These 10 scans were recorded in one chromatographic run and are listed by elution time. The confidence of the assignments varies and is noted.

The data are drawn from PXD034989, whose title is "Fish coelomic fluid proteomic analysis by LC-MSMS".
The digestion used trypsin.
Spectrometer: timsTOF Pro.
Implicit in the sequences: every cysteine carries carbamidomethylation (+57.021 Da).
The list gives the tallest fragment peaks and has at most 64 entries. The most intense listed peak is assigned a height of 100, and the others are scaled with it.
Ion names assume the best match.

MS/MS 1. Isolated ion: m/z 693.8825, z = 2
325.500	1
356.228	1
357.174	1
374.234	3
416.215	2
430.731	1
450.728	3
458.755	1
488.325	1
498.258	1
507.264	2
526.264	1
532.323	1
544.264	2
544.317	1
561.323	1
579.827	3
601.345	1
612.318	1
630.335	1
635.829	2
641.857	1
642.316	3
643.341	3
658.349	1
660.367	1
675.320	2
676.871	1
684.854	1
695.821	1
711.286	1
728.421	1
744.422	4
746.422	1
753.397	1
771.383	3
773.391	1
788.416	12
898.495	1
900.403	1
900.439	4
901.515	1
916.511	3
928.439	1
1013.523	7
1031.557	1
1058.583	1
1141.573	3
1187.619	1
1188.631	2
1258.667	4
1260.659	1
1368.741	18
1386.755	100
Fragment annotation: 356.228 is y3-H2O, 374.234 is y3, 416.215 is b4, 450.728 is b8^2+, 498.258 is b9-H2O^2+, 507.264 is b9^2+, 526.264 is b5-H2O, 544.264 is b5, 612.318 is b11-NH3^2+, 643.341 is b6, 744.422 is y6, 753.397 is b7-H2O, 900.439 is b8, 1013.523 is b9, 1058.583 is y9, 1141.573 is b10, 1187.619 is y10, 1258.667 is y11, 1386.755 is p
Interpretation: KAESQVQELQVK - 99%
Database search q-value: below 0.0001
Neutral mass: 1385.750 Da

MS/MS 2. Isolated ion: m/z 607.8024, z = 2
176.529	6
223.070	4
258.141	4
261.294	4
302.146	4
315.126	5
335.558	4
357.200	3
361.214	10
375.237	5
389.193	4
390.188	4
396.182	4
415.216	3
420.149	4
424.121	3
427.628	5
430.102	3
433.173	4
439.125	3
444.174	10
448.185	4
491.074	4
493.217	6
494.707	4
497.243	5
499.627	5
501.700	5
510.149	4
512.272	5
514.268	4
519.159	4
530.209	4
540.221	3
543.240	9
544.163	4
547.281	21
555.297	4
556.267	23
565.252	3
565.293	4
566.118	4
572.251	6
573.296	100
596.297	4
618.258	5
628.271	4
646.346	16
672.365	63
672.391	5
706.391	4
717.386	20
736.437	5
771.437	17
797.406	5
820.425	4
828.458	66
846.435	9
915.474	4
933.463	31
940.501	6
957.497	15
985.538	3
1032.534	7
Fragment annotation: 444.174 is b5, 543.240 is b6, 555.297 is y5-H2O, 556.267 is y5-NH3, 573.296 is y5, 672.365 is y6, 771.437 is y7, 828.458 is y8, 957.497 is y9
Interpretation: GAEEGVVPAETR - 90%
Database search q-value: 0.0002
Neutral mass: 1213.590 Da

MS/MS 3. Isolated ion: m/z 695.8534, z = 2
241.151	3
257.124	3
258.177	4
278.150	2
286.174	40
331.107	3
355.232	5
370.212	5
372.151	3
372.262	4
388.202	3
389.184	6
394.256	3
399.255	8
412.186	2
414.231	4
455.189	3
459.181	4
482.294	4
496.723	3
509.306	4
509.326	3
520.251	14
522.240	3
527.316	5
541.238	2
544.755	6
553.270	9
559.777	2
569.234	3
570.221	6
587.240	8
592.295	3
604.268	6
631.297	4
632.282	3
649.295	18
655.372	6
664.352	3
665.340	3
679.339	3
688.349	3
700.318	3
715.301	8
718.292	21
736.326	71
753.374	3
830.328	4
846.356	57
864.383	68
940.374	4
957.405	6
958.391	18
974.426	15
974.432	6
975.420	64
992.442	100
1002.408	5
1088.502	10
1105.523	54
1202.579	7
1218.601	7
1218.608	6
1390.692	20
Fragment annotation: 257.124 is int QQ, 258.177 is a3, 278.150 is y2, 286.174 is b3, 355.232 is int LLQ, 372.151 is int ENQ, 388.202 is y3-H2O, 389.184 is y3-NH3, 399.255 is b4, 459.181 is int QSEN, 496.723 is y8^2+, 509.306 is b5-H2O, 520.251 is y4, 527.316 is b5, 544.755 is y9-NH3^2+, 553.270 is y9^2+, 649.295 is y5, 655.372 is b6, 736.326 is y6, 864.383 is y7, 974.432 is y8-H2O, 975.420 is y8-NH3, 992.442 is y8, 1088.502 is y9-NH3, 1105.523 is y9, 1218.608 is y10, 1390.692 is p
Interpretation: TALLQQSENQMK - 99%
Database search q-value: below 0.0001
Neutral mass: 1389.692 Da

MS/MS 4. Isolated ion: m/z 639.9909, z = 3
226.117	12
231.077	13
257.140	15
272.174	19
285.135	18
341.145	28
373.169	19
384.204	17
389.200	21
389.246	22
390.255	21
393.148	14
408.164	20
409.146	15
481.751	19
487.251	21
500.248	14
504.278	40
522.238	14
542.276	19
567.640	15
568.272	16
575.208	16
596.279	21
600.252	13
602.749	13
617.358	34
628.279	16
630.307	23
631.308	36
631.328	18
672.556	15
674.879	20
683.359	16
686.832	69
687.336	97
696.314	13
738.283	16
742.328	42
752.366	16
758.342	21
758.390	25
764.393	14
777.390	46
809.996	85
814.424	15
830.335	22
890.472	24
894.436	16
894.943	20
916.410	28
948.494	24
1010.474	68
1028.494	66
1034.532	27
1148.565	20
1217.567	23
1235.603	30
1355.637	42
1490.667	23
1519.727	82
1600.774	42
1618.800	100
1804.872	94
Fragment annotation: 257.140 is int FH-CO, 272.174 is a2, 285.135 is int FH, 384.204 is int VFH, 389.200 is y6^2+, 389.246 is y3, 487.251 is y4-NH3, 504.278 is y4, 617.358 is y5, 683.359 is b5, 686.832 is y12^2+, 687.336 is y12^2+ isotope, 777.390 is y6, 890.472 is y7, 894.436 is y15-NH3^2+, 894.943 is y15-NH3^2+ isotope, 1010.474 is b9-H2O, 1028.494 is b9, 1034.532 is y9, 1148.565 is y10, 1235.603 is y11, 1355.637 is y12-NH3, 1519.727 is y13, 1600.774 is y14-H2O, 1618.800 is y14, 1804.872 is y15
Interpretation: IWVFHSNSGLCLDNKK - 99%
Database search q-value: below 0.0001
Neutral mass: 1916.951 Da

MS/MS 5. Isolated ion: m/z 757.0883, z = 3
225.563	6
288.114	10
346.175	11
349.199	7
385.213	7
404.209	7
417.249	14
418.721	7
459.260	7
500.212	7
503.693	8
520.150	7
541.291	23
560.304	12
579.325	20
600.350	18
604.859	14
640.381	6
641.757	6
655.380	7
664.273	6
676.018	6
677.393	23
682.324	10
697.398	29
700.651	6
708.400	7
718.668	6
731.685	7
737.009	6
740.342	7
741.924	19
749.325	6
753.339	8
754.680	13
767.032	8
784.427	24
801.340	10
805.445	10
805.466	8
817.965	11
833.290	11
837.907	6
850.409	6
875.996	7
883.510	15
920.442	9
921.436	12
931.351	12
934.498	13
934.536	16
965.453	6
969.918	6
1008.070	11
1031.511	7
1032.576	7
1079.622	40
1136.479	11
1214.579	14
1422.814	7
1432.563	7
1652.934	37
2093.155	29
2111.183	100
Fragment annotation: 346.175 is int PFT, 349.199 is y6^2+, 385.213 is y3-NH3, 459.260 is int PFTL, 560.304 is int PFTLT, 600.350 is y5, 697.398 is y6, 784.427 is y7, 817.965 is y16-H2O^2+, 883.510 is y8, 934.498 is b19^2+, 1079.622 is y10, 1652.934 is y16, 2093.155 is y20-H2O, 2111.183 is y20
Interpretation: SAPFTLTATTAKPVVSPPTNIR - 90%
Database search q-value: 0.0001
Neutral mass: 2268.243 Da

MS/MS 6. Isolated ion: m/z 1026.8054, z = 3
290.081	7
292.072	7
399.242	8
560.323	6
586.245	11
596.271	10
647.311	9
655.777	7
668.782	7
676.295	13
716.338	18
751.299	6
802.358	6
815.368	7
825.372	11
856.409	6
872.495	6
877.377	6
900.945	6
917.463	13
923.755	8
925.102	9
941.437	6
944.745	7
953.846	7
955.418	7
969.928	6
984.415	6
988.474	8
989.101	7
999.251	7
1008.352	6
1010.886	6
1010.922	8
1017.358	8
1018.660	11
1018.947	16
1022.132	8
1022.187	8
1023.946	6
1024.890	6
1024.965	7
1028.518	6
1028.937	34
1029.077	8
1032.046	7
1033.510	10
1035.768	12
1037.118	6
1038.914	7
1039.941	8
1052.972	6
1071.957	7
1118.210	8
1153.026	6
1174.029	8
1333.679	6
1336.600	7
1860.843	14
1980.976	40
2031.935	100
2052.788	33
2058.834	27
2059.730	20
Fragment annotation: 290.081 is b2, 716.338 is y15^2+, 917.463 is y10, 1860.843 is b16
Interpretation: CEINIQDDVM[+15.9949]TVNVNVGEDAEASQVAGGK - 60% or anything else - 40%
Neutral mass: 3077.394 Da

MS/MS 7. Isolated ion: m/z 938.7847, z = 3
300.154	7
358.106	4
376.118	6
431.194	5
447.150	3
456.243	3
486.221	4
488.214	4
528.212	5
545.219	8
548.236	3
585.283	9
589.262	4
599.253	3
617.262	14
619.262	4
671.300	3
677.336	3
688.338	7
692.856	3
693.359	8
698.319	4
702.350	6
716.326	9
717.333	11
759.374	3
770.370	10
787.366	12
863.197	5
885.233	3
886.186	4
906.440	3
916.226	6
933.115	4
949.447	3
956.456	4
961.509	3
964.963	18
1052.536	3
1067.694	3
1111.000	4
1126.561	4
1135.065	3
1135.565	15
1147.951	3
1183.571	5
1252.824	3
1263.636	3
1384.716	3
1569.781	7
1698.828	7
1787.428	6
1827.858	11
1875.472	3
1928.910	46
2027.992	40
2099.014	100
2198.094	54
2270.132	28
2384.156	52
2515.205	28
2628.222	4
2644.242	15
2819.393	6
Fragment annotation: 300.154 is b3, 358.106 is int EMD-H2O, 376.118 is int EMD, 431.194 is b4, 528.212 is b5-H2O, 589.262 is a6, 599.253 is b6-H2O, 617.262 is b6, 688.338 is a7, 692.856 is y11^2+, 698.319 is b7-H2O, 702.350 is y6, 716.326 is b7, 759.374 is a8, 787.366 is b8, 933.115 is p-NH3^3+, 956.456 is y16-NH3^2+, 964.963 is y16^2+, 1126.561 is y20-NH3^2+, 1135.065 is y20^2+, 1183.571 is y21-H2O^2+, 1384.716 is y11, 1569.781 is y13, 1698.828 is y14, 1827.858 is y15, 1928.910 is y16, 2027.992 is y17, 2099.014 is y18, 2198.094 is y19, 2384.156 is y21, 2515.205 is y22, 2644.242 is y23
Interpretation: GLEMDAVAVTEEGQPYFFKGDHVFK - 99%
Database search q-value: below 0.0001
Neutral mass: 2813.332 Da

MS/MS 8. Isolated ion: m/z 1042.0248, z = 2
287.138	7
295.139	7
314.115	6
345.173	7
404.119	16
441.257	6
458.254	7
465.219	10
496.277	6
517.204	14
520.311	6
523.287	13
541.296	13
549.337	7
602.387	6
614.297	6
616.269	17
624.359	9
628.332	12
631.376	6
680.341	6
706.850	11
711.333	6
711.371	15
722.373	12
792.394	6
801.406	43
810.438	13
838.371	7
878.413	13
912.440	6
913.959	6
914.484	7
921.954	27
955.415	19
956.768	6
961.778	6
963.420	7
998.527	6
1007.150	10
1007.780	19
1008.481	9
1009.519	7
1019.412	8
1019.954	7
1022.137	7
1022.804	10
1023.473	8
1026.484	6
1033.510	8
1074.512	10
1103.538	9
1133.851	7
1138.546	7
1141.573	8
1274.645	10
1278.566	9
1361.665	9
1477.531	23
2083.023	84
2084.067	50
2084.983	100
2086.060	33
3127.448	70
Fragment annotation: 345.173 is b4, 458.254 is b5, 541.296 is b6-H2O, 722.373 is b7, 801.406 is y7, 878.413 is b9-H2O, 914.484 is y8, 1009.519 is b10, 1033.510 is p-NH3^2+, 1074.512 is y9, 1274.645 is y11, 1361.665 is y12, 2083.023 is p
Interpretation: SVASLTYSSLCLPEDITAR - 90%
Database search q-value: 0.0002
Neutral mass: 2082.035 Da

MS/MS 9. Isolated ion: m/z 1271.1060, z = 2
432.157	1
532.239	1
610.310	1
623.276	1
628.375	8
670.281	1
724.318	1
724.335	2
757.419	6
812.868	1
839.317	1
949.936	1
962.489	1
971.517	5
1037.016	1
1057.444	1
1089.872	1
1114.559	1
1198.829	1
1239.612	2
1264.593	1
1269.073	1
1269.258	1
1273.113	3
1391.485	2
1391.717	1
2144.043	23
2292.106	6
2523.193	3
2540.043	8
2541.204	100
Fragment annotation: 623.276 is b5, 628.375 is y6, 724.335 is b6, 757.419 is y7, 971.517 is y9, 1057.444 is b8, 2144.043 is y18, 2541.204 is p
Interpretation: SYFPQTWM[+15.9949]WDIVDVEPSGLVR - 90%
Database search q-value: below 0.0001
Neutral mass: 2540.197 Da

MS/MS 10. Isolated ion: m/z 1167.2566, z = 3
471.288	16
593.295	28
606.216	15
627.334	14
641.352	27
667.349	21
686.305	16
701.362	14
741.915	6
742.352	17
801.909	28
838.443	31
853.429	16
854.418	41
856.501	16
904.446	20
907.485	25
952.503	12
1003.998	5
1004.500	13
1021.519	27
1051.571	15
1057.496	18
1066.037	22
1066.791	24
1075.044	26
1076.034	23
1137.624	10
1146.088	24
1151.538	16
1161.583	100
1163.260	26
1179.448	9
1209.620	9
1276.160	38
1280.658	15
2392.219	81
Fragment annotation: 593.295 is y5, 667.349 is y13-H2O^2+, 838.443 is y17-H2O^2+, 853.429 is y7, 952.503 is y8, 1003.998 is b20^2+, 1051.571 is y9, 1066.037 is b22-H2O^2+, 1075.044 is b22^2+, 1146.088 is b24^2+, 1161.583 is p-NH3^3+, 1209.620 is y11, 1276.160 is y26^2+, 1280.658 is y12, 2392.219 is b25
Interpretation: VAVSEVVHQASLDVDEAGVTAAAATGVVLM[+15.9949]PFSSR - 90%
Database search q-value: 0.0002
Neutral mass: 3498.748 Da